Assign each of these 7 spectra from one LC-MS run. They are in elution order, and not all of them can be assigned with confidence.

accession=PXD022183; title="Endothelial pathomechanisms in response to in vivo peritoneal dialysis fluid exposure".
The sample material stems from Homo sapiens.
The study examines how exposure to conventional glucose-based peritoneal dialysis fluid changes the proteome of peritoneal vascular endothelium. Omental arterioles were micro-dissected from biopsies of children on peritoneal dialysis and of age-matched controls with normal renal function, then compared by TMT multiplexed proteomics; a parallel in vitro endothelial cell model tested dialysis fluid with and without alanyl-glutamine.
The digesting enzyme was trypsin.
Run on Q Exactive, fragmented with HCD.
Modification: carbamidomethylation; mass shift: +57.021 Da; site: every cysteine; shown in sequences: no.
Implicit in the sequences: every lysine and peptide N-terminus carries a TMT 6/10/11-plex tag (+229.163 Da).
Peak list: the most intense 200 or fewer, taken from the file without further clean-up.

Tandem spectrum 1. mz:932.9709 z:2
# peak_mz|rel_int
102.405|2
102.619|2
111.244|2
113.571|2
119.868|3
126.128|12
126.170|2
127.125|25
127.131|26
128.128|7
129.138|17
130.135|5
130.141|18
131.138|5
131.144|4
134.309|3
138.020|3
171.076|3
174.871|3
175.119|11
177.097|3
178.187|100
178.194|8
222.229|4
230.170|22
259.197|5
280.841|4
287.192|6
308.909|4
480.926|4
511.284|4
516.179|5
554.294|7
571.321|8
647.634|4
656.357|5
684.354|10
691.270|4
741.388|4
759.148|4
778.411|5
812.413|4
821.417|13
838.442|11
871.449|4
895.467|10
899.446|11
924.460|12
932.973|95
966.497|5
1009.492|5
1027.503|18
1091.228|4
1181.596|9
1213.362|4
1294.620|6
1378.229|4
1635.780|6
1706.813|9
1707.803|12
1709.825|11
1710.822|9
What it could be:
- GPNGEAGSAGPP[Oxidation]GP[Oxidation]P[Oxidation]GLR	75%
- other	25%
Assignments: 932.973: parent++; 127.131: tag reporter; 127.125: tag reporter; 230.170: cleaved tag; 130.141: tag reporter; 1027.503: b10+; 129.138: tag reporter; 821.417: y8-NH3+; 924.460: parent-NH3++; 126.128: tag reporter; 838.442: y8+; 175.119: y1+; 899.446: b8+; 895.467: y9+; 684.354: b5+; 1181.596: y13+; 571.321: y5+; 554.294: y5-NH3+; 128.128: tag reporter; 1294.620: b13+; 287.192: b1+; 131.138: tag reporter; 966.497: y10+; 259.197: a1+; 1009.492: b10-H2O+; 656.357: a5+; 130.135: tag reporter; 741.388: y7+; 871.449: a8+; 812.413: b7+; 131.144: tag reporter

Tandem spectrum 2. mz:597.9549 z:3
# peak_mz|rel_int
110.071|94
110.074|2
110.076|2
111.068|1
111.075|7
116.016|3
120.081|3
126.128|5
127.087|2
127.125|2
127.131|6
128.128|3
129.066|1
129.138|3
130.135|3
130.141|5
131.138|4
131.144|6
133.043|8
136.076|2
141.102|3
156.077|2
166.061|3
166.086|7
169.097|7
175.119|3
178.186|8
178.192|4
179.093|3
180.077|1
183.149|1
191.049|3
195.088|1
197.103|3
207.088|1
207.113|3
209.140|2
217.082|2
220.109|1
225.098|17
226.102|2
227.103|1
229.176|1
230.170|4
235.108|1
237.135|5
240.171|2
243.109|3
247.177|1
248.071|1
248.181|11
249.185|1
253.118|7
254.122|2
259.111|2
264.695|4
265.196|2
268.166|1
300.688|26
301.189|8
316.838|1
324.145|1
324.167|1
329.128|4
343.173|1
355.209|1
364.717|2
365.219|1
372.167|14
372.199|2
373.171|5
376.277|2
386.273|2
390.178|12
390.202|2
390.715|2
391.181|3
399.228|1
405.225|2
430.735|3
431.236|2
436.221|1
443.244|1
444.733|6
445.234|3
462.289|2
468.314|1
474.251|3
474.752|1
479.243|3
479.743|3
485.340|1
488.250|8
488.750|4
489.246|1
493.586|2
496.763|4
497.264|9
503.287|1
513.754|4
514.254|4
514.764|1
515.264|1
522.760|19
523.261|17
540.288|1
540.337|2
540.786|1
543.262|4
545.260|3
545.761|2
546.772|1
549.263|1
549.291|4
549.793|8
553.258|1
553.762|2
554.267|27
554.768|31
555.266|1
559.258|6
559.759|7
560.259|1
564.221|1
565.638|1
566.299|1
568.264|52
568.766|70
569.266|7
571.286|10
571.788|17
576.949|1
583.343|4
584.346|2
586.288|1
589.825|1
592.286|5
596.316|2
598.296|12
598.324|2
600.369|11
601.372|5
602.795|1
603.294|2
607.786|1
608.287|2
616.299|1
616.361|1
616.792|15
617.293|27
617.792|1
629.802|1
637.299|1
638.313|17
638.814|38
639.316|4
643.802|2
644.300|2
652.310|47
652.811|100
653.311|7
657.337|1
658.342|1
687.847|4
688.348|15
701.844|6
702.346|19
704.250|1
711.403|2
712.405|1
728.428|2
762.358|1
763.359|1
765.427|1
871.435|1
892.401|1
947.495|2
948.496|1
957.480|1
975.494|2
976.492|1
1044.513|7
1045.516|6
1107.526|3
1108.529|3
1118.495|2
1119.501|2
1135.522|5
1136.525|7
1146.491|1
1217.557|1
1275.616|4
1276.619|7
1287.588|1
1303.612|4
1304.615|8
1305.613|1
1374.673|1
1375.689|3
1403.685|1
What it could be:
- RVDQCSCPAVHSF	99%
Assignments: 110.071: imm(H); 568.766: b7++ 13C; 568.264: b7++; 652.310: b9++; 300.688: b3++; 616.792: b8++; 372.167: y3-H2O+; 390.178: y3+; 600.369: b3+; 301.189: b3++ 13C; 133.043: imm(C(cam)); 488.250: b6++; 253.118: y2+; 166.086: y1+; 569.266: b7++ 13C2; 559.759: b7-H2O++ 13C; 131.144: tag reporter; 701.844: b10++; 127.131: tag reporter; 559.258: b7-H2O++; 444.733: b5++; 126.128: tag reporter; 130.141: tag reporter; 373.171: y3-H2O+ 13C; 601.372: b3+ 13C; 592.286: parent-NH3+++; 1135.522: b7+; 131.138: tag reporter; 1275.616: a9+; 583.343: b3-NH3+; 488.750: b6++ 13C; 230.170: cleaved tag; 329.128: internal CPA; 1303.612: b9+; 391.181: y3+ 13C; 129.138: tag reporter; 479.743: b6-H2O++ 13C; 445.234: b5++ 13C; 479.243: b6-H2O++; 1108.529: a7+ 13C; 130.135: tag reporter; 1107.526: a7+; 120.081: imm(F); 128.128: tag reporter; 127.125: tag reporter; 711.403: b4-NH3+; 1118.495: b7-NH3+; 643.802: b9-NH3++; 386.273: b1+; 975.494: b6+; 644.300: b9-NH3++ 13C; 364.717: b4++; 728.428: b4+; 254.122: y2+ 13C; 608.287: b8-H2O++ 13C; 584.346: b3-NH3+ 13C; 947.495: a6+; 1119.501: b7-NH3+ 13C; 405.225: internal PAVH; 712.405: b4-NH3+ 13C; 324.167: internal VHS; 485.340: b2+; 436.221: b5-NH3++; 948.496: a6+ 13C; 957.480: b6-H2O+; 976.492: b6+ 13C; 365.219: b4++ 13C; 468.314: b2-NH3+; 657.337: y6+; 607.786: b8-H2O++; 235.108: y2-H2O+; 560.259: b7-H2O++ 13C2; 268.166: internal PAV; 871.435: b5-NH3+

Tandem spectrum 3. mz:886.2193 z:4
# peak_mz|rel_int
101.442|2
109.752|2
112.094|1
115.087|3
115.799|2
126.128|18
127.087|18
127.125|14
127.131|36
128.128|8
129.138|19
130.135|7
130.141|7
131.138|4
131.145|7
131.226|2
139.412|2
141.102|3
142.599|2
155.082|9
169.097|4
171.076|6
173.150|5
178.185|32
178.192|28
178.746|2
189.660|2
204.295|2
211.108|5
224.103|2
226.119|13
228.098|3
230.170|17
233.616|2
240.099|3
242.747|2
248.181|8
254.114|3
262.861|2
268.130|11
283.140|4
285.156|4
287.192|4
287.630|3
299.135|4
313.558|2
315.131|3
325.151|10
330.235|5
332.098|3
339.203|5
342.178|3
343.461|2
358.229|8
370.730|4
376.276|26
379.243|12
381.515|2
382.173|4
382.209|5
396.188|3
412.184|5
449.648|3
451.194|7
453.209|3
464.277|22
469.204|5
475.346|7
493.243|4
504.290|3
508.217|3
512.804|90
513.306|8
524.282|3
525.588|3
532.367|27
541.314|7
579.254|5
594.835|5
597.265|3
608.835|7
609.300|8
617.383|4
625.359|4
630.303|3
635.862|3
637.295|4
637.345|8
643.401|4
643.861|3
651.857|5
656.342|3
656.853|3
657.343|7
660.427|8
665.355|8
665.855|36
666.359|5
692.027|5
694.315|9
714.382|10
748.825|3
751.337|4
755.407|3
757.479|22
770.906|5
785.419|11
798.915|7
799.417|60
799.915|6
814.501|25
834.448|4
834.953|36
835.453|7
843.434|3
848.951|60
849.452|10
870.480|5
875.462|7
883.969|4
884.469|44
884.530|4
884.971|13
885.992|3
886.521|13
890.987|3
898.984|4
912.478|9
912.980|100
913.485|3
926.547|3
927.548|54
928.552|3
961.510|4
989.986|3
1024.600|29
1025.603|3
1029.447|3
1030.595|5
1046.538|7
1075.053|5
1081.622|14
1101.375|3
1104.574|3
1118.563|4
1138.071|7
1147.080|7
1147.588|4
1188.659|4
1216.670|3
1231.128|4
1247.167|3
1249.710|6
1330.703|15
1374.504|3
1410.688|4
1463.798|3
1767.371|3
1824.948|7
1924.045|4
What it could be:
- GAP[Oxidation]GEKGEGGP[Oxidation]P[Oxidation]GVAGPP[Oxidation]GGSGPAGPP[Oxidation]GPQGVK	70%
- other	30%
Assignments: 912.980: b16++; 512.804: y8++; 799.417: b13++; 848.951: b14++; 927.548: y7+; 884.469: b15++; 127.131: tag reporter; 1024.600: y8+; 532.367: y3+; 376.276: y1+; 814.501: y6+; 757.479: y5+; 464.277: y7++; 129.138: tag reporter; 126.128: tag reporter; 127.087: internal GP-CO; 230.170: cleaved tag; 127.125: tag reporter; 1081.622: y9+; 884.971: b15++ 13C; 226.119: internal PQ; 379.243: y5++; 268.130: internal GPP[Oxidation]; 714.382: b11++; 325.151: internal GPP[Oxidation]G; 849.452: b14++ 13C; 155.082: internal GP; 660.427: y4+; 128.128: tag reporter; 513.306: y8++ 13C; 358.229: b2+; 1138.071: b22-H2O++; 130.141: tag reporter; 131.145: tag reporter; 541.314: y9++; 875.462: b15-H2O++; 130.135: tag reporter; 475.346: y2+; 1046.538: b19++; 1824.948: b16+; 657.343: b5+; 1147.080: b22++; 171.076: internal P[Oxidation]G; 799.915: b13++ 13C; 1249.710: y11+; 469.204: internal PP[Oxidation]GGSG; 1075.053: b20++; 382.209: internal PQGV; 330.235: a2+; 412.184: internal PP[Oxidation]GGS; 211.108: internal PP[Oxidation]; 770.906: b12++; 1231.128: b24++; 131.138: tag reporter; 961.510: b17++; 1118.563: b21++; 370.730: y5-NH3++; 625.359: y11++; 299.135: internal GSGP; 643.401: y4-NH3+; 283.140: internal GPQ; 287.192: b1+; 1147.588: b22++ 13C; 169.097: internal PA; 493.243: internal PP[Oxidation]GPQ; 285.156: internal QGV; 1025.603: y8+ 13C; 928.552: y7+ 13C; 504.290: y8-NH3++; 453.209: internal P[Oxidation]GPQG; 913.485: b16++ 13C; 396.188: internal P[Oxidation]GPQ; 141.102: internal PA-CO; 228.098: internal GGP[Oxidation]; 315.131: internal P[Oxidation]GGS

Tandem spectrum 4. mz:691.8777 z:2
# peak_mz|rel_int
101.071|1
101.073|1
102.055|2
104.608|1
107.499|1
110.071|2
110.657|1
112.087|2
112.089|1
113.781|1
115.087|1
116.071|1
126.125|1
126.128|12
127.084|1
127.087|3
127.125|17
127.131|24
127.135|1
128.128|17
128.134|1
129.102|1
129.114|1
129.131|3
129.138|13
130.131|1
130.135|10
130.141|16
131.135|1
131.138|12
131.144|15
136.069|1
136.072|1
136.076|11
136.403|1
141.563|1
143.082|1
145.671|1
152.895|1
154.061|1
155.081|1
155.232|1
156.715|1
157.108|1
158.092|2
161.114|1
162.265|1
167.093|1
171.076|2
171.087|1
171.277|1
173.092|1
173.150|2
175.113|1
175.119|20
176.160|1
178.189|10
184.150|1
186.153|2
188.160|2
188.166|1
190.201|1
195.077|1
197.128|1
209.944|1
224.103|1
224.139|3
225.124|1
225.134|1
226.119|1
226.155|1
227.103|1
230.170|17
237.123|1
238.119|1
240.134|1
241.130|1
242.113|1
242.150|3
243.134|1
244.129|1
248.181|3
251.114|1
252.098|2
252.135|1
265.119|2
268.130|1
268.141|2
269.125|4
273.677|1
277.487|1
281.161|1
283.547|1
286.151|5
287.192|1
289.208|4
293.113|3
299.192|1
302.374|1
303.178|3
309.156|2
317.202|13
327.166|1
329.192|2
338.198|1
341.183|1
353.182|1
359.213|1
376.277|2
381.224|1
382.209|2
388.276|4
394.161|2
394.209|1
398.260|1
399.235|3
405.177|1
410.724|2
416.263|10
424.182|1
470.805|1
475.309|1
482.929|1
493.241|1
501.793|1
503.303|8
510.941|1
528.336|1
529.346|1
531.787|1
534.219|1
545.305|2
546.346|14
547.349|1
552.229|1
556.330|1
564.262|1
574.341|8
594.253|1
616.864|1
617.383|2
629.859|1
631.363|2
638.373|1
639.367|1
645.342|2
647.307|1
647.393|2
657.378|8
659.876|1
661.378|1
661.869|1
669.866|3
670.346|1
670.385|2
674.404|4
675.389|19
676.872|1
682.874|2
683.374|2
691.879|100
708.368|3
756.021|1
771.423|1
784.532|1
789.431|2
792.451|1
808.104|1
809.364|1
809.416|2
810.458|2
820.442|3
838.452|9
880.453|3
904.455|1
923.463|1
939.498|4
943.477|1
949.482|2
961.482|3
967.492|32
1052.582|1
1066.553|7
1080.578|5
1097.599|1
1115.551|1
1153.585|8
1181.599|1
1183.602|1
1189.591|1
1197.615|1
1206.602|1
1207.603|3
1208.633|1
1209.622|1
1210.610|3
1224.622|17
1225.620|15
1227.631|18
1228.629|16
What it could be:
- SVSATYELQR	99%
Assignments: 691.879: parent++; 967.492: b7+; 127.131: tag reporter; 175.119: y1+; 675.389: b5+; 127.125: tag reporter; 128.128: tag reporter; 230.170: cleaved tag; 130.141: tag reporter; 131.144: tag reporter; 546.346: a4+; 129.138: tag reporter; 317.202: b1+; 126.128: tag reporter; 131.138: tag reporter; 136.076: imm(Y); 130.135: tag reporter; 838.452: b6+; 574.341: b4+; 657.378: b5-H2O+; 503.303: b3+; 1066.553: y9+; 286.151: y2-NH3+; 1080.578: b8+; 388.276: a2+; 289.208: a1+; 939.498: a7+; 303.178: y2+; 880.453: y7+; 820.442: b6-H2O+; 708.368: y5+; 242.150: internal LQ; 129.131: tag reporter; 399.235: y3-NH3+; 293.113: internal YE; 809.416: y6+; 682.874: parent-H2O++; 683.374: parent-H2O++ 13C; 810.458: a6+; 949.482: b7-H2O+; 545.305: y4+; 112.087: imm(R-NH3); 102.055: imm(E); 158.092: y1-NH3+; 394.161: internal TYE; 265.119: internal TY; 647.393: a5+; 556.330: b4-H2O+; 101.071: imm(Q); 155.081: internal AT-H2O; 398.260: b2-H2O+; 225.124: internal EL-H2O; 1208.633: b9+; 237.123: internal TY-CO; 475.309: a3+; 1052.582: a8+; 127.135: tag reporter; 130.131: tag reporter; 157.108: y1-H2O+; 126.125: tag reporter; 131.135: tag reporter; 128.134: tag reporter; 243.134: internal EL; 547.349: a4+ 13C; 173.092: internal AT; 129.114: imm(R)

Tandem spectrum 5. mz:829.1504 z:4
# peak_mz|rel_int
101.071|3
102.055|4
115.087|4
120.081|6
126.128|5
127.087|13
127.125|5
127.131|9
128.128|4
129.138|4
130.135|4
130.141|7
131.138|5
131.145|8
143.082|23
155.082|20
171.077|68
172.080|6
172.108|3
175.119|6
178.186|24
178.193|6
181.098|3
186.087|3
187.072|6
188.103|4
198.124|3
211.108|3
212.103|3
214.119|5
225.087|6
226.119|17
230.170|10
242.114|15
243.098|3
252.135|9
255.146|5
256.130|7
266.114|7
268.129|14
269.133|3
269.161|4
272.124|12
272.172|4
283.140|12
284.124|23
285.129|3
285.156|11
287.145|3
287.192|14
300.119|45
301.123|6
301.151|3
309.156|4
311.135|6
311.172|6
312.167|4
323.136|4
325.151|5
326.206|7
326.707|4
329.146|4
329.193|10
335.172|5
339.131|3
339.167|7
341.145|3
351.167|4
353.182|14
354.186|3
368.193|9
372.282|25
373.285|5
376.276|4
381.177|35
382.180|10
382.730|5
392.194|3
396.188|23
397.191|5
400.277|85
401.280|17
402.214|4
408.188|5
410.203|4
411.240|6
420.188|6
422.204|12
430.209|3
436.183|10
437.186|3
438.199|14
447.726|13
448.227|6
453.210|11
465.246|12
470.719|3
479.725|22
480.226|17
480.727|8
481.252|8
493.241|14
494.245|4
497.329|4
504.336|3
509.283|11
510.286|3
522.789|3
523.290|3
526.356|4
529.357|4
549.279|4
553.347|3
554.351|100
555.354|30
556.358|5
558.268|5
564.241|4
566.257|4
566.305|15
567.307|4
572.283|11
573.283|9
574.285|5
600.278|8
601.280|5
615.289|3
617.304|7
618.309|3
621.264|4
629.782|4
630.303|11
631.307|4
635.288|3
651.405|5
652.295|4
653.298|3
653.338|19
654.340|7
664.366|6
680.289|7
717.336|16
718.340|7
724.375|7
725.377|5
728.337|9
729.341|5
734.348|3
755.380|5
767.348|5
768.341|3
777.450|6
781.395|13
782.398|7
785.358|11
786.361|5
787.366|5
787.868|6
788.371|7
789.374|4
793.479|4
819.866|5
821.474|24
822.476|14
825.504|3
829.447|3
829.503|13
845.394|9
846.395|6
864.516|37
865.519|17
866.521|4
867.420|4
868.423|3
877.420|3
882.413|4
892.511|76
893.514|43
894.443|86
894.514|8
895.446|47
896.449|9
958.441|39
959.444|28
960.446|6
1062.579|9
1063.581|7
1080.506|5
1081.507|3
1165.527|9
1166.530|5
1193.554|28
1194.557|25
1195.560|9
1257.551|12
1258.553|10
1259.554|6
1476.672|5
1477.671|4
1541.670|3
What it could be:
- GLPGPP[Oxidation]GAP[Oxidation]GPQGFQGPPGEP[Oxidation]GEP[Oxidation]GASGPM[Oxidation]GPR	50%
- GLPGPP[Oxidation]GAP[Oxidation]GPQGFQGPPGEP[Oxidation]GEP[Oxidation]GASGP[Oxidation]MGPR	20%
- other	30%
Assignments (top candidate): 554.351: b4+; 894.443: y10-CH4SO+; 400.277: b2+; 892.511: b8+; 895.446: y10-CH4SO+ 13C; 300.119: internal GEP[Oxidation]; 893.514: b8+ 13C; 958.441: y10+; 864.516: a8+; 381.177: internal PPGE; 555.354: b4+ 13C; 1193.554: y13-CH4SO+; 959.444: y10+ 13C; 1194.557: y13-CH4SO+ 13C; 372.282: a2+; 821.474: b7+; 284.124: internal PGE; 396.188: internal P[Oxidation]GPQ; 479.725: y10++; 653.338: y7-CH4SO+; 865.519: a8+ 13C; 480.226: y10++ 13C; 401.280: b2+ 13C; 717.336: y7+; 566.305: y6-CH4SO+; 242.114: internal P[Oxidation]GA; 493.241: internal PGPP[Oxidation]GA; 287.192: b1+; 268.129: internal GPP[Oxidation]; 822.476: b7+ 13C; 447.726: y10-CH4SO++; 781.395: y9-CH4SO+; 283.140: internal GPQ; 1257.551: y13+; 422.204: internal PGPP[Oxidation]G; 630.303: y6+; 453.210: internal P[Oxidation]GPQG; 509.283: y5-CH4SO+; 329.193: y3+; 230.170: cleaved tag; 1258.553: y13+ 13C; 382.180: internal PPGE 13C; 845.394: y9+; 252.135: internal PGP; 1195.560: y13-CH4SO+ 13C2; 896.449: y10-CH4SO+ 13C2; 127.131: tag reporter; 1062.579: b10+; 131.145: tag reporter; 894.514: b8+ 13C2; 480.727: y10++ 13C2; 600.278: internal P[Oxidation]GPQGF; 339.167: internal PP[Oxidation]GA; 782.398: y9-CH4SO+ 13C; 654.340: y7-CH4SO+ 13C; 718.340: y7+ 13C; 266.114: internal PGE-H2O; 724.375: y8-CH4SO+; 1063.581: b10+ 13C; 788.371: y8+; 130.141: tag reporter; 960.446: y10+ 13C2; 301.123: internal GEP[Oxidation] 13C; 1259.554: y13+ 13C2; 175.119: y1+; 846.395: y9+ 13C; 448.227: y10-CH4SO++ 13C; 120.081: imm(F); 725.377: y8-CH4SO+ 13C; 1080.506: y12-CH4SO+; 651.405: b5+; 558.268: internal PQGFQ; 1476.672: y16-CH4SO+; 397.191: internal P[Oxidation]GPQ 13C; 126.128: tag reporter; 325.151: internal GPP[Oxidation]G; 601.280: internal P[Oxidation]GPQGF 13C; 127.125: tag reporter; 556.358: b4+ 13C2; 255.146: y2-NH3+; 373.285: a2+ 13C; 131.138: tag reporter; 567.307: y6-CH4SO+ 13C; 129.138: tag reporter; 312.167: y3-NH3+; 309.156: internal GPPG; 102.055: imm(E); 497.329: b3+; 631.307: y6+ 13C; 128.128: tag reporter; 130.135: tag reporter; 564.241: y12-NH3++; 1477.671: y16-CH4SO+ 13C; 526.356: a4+; 789.374: y8+ 13C; 272.172: y2+; 866.521: a8+ 13C2; 494.245: internal PGPP[Oxidation]GA 13C; 329.146: internal P[Oxidation]GAS; 793.479: a7+; 430.209: internal PQGF; 287.145: y5++; 615.289: internal PQGFQG; 510.286: y5-CH4SO+ 13C; 1081.507: y12-CH4SO+ 13C; 101.071: imm(Q); 285.129: internal PGE 13C; 269.133: internal GPP[Oxidation] 13C; 470.719: y10-H2O++

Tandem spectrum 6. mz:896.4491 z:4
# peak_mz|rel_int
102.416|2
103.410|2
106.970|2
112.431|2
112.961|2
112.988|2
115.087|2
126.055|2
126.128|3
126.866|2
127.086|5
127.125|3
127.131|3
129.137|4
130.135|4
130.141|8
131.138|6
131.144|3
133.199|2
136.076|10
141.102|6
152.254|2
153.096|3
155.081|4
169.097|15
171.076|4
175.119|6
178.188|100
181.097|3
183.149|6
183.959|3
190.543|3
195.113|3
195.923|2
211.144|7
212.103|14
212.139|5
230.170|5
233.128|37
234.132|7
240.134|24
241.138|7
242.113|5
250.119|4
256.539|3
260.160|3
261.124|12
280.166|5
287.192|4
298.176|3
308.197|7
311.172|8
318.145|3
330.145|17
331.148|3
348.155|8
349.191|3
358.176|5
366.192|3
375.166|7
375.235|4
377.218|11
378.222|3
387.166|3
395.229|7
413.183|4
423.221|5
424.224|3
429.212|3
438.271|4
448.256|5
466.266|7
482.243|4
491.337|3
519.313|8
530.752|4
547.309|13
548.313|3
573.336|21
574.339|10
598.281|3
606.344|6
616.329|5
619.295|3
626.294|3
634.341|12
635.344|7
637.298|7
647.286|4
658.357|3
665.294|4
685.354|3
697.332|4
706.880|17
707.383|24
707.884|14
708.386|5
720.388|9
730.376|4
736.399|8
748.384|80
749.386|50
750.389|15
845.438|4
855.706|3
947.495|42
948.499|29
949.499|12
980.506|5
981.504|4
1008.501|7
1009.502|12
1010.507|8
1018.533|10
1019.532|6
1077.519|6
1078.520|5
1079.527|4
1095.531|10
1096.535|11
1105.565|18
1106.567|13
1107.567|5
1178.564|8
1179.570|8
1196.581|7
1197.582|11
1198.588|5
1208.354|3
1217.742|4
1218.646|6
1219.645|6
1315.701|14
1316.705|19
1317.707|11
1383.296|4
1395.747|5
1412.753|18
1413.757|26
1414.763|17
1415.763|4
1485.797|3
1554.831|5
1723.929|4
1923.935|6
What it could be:
- GPYSNPYSTPYSGPYPAAAPPLSAPNYPTISR	99%
Assignments: 748.384: b5+; 749.386: b5+ 13C; 947.495: y8+; 948.499: y8+ 13C; 1413.757: y13+ 13C; 240.134: internal PAA; 707.383: y13++ 13C; 573.336: y5+; 1316.705: y12+ 13C; 1412.753: y13+; 1105.565: y10+; 1414.763: y13+ 13C2; 706.880: y13++; 330.145: internal PYS-H2O; 750.389: b5+ 13C2; 707.884: y13++ 13C2; 1315.701: y12+; 1106.567: y10+ 13C; 547.309: b3+; 634.341: b4+; 949.499: y8+ 13C2; 1096.535: b8+ 13C; 1317.707: y12+ 13C2; 574.339: y5+ 13C; 136.076: imm(Y); 1018.533: y9+; 1095.531: b8+; 720.388: a5+; 130.141: tag reporter; 348.155: internal PYS; 311.172: internal PAAA; 1178.564: b9-H2O+; 736.399: y6+; 519.313: a3+; 1179.570: b9-H2O+ 13C; 395.229: internal PPLS; 308.197: internal PPL; 1196.581: b9+; 375.166: internal NPY; 635.344: b4+ 13C; 241.138: internal PAA 13C; 466.266: internal PPLSA; 1008.501: b7+; 1077.519: b8-H2O+; 131.138: tag reporter; 1219.645: y11+ 13C; 1019.532: y9+ 13C; 606.344: a4+; 1218.646: y11+; 175.119: y1+; 708.386: y13++ 13C3; 280.166: internal PLS-H2O; 980.506: a7+; 1107.567: y10+ 13C2; 616.329: b4-H2O+; 358.176: internal PYP; 1078.520: b8-H2O+ 13C; 242.113: internal SGP; 230.170: cleaved tag; 1554.831: y15+; 1415.763: y13+ 13C3; 1079.527: b8-H2O+ 13C2; 375.235: y3+; 730.376: b5-H2O+; 981.504: a7+ 13C; 665.294: internal PYSGPY; 845.438: b6+; 287.192: b1+; 129.137: tag reporter; 130.135: tag reporter; 548.313: b3+ 13C; 127.131: tag reporter; 126.128: tag reporter; 429.212: internal PYPA; 127.125: tag reporter; 658.357: y12++; 131.144: tag reporter; 331.148: internal PYS-H2O 13C; 318.145: internal GPY; 298.176: internal PLS

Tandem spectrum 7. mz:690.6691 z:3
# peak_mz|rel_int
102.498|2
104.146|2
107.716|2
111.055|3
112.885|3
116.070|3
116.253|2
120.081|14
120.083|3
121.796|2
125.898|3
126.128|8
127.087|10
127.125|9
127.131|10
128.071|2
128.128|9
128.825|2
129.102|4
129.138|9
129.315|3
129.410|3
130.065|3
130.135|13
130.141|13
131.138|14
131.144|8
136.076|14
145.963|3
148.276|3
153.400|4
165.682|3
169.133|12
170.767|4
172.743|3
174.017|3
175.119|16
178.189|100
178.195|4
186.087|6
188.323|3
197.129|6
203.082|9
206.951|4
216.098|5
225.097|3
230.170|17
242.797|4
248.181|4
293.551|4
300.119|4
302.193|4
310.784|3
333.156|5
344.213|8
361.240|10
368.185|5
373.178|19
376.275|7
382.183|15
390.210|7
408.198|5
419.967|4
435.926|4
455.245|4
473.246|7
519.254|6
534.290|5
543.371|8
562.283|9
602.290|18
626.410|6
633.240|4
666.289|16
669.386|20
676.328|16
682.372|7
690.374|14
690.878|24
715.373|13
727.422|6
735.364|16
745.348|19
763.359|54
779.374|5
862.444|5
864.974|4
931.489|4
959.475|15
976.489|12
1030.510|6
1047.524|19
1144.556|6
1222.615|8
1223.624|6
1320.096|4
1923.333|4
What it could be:
- NW[Dioxidation]NSPVANFIM[Oxidation]ESQR	90%
Assignments: 763.359: b4+; 745.348: b4-H2O+; 373.178: y3-NH3+; 1047.524: y9-CH4SO+; 602.290: y5-CH4SO+; 230.170: cleaved tag; 676.328: b3+; 175.119: y1+; 666.289: y5+; 735.364: a4+; 959.475: b6+; 120.081: imm(F); 131.138: tag reporter; 715.373: y6-CH4SO+; 130.135: tag reporter; 130.141: tag reporter; 976.489: y8-CH4SO+; 127.131: tag reporter; 129.138: tag reporter; 128.128: tag reporter; 562.283: b2+; 127.125: tag reporter; 126.128: tag reporter; 344.213: b1+; 131.144: tag reporter; 390.210: y3+; 519.254: y4+; 1144.556: b8+; 1030.510: b7+; 779.374: y6+; 862.444: y7-CH4SO+; 534.290: a2+; 408.198: internal FIM[Oxidation]; 333.156: internal ANF; 931.489: a6+